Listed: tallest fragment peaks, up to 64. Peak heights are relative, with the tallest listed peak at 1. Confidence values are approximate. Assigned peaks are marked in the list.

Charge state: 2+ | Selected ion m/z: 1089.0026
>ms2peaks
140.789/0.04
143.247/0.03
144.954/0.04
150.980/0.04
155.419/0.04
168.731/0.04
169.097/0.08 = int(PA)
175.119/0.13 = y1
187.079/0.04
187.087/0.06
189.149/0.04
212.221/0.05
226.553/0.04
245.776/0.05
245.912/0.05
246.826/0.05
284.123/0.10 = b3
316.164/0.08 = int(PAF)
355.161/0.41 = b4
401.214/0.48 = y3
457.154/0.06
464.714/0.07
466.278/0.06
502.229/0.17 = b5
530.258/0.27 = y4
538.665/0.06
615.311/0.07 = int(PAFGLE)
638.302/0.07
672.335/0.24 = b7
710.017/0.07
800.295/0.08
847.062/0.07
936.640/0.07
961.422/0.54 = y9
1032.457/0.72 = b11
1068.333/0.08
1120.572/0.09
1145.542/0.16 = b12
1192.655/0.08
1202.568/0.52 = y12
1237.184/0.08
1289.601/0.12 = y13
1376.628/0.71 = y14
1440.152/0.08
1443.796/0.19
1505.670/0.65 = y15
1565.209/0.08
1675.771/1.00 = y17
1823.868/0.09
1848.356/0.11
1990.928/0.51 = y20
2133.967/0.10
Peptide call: ADPAFGLESSGIAGTASDEPER [very strong, 99%]
PTMs: none
Backbone bonds with an ion: 14 of 21
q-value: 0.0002
Organism: Mus musculus
Measured neutral mass: 2175.991 Da
Order not shown by the fragments: A1-D2, G6-L7, G14-D18, P20-E21

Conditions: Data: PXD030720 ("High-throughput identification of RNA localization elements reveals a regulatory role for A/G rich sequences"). The sample was taken from Mus musculus. Recorded for this sample: material: RNA pull-down eluate from differentiated neuronal cell lysate; extract: desthiobiotinylated RNA affinity purification. Digested with trypsin. The instrument used was Q Exactive HF. Fragment peaks have been charge-reduced to 1+ wherever their charge could be determined.